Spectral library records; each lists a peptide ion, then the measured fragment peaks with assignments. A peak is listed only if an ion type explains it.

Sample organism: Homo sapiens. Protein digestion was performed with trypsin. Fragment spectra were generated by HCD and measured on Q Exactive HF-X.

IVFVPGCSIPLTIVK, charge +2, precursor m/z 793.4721
120.081	333	imm(F)
129.102	68	y1-H2O
147.112	66	y1
155.081	36	PG internal
185.164	321	a2
211.144	40	IP internal
213.159	999	b2
219.149	241	VF-CO internal
246.181	42	y2
247.144	135	VF internal
258.089	55	PGC internal
345.123	46	PGCS internal
360.227	896	b3
425.275	61	IPLT internal
431.301	83	a4
458.206	80	PGCSI internal
459.293	69	b4
460.309	43	y4
524.341	61	PLTIV internal
564.328	217	y11 2+
670.450	361	y6
1030.595	61	y10
1127.648	690	y11
1373.767	34	y13
How sure: almost certain